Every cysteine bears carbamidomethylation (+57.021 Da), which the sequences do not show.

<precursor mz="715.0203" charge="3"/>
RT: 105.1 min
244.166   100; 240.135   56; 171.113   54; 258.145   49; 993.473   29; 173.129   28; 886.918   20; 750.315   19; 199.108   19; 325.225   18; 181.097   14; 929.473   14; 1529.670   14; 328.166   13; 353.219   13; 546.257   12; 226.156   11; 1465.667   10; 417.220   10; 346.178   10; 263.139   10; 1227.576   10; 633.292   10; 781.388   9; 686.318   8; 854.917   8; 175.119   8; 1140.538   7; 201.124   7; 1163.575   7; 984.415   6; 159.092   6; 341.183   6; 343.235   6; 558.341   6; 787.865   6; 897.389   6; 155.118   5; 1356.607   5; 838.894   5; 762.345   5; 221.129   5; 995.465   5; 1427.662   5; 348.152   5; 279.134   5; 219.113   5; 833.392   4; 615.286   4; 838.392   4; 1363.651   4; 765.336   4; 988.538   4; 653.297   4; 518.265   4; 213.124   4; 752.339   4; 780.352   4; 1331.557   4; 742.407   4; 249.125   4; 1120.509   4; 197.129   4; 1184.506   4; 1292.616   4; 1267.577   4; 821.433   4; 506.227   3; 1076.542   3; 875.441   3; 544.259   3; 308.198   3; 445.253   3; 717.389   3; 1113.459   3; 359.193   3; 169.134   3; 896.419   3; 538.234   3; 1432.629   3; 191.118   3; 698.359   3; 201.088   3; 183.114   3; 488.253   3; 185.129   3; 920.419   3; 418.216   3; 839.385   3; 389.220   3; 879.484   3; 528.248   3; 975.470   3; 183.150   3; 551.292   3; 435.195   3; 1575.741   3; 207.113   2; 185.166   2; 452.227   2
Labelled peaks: y2 +PK = 244.166, y3 +D = 359.193, y4 +M[Oxidation] = 506.227, y5 +F = 653.297, y6 +K = 781.388, y7 +D = 896.419, y8 +P = 993.473, y9 +F = 1140.538, y10 +S = 1227.576, y11 +E = 1356.607, y12 +A = 1427.662, y13++ +F = 787.865, y14++ +T = 838.392, y15++ +P = 886.918, b2 +GL = 171.113, b3 +S = 258.145, y2-H2O = 226.156, y3-H2O = 341.183, y6-CH4SO = 717.389, y8-CH4SO = 929.473, y8-H2O = 975.470, y9-CH4SO = 1076.542, y10-CH4SO = 1163.575, y11-CH4SO = 1292.616, y12-CH4SO = 1363.651, y15-CH4SO++ = 854.917, b3-H2O = 240.135, b4-H2O = 353.219, LS-CO internal = 173.129, PT-H2O internal = 181.097, LS-H2O internal = 183.114, FA-CO internal = 191.118, PT internal = 199.108, AE internal = 201.088, LS internal = 201.124, FA internal = 219.113, TF-CO internal = 221.129, TF internal = 249.125, PTF-H2O internal = 328.166, PTF internal = 346.178, FPDK internal = 488.253, DKFM[Oxidation] internal = 538.234, PTFAE internal = 546.257, PTFAES internal = 633.292, PDKFM[Oxidation]D internal = 750.315, y14++ 13C = 838.894
Rank 1: GLSIPTFAESFPDKFM[Oxidation]DPK (99%)
Mass error: +2.2 ppm; Bonds covered: 16 of 18; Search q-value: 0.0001; Stretches of unproven order: G1-L2, P18-K19

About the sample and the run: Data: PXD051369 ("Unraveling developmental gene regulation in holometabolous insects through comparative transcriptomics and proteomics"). The biological material was derived from Bombyx mori. Recorded for this sample: material: whole animal; time: egg, freshly laid (white); stage: egg. Cleaved with trypsin. Precursors were fragmented using HCD; instrument: Orbitrap Exploris 480.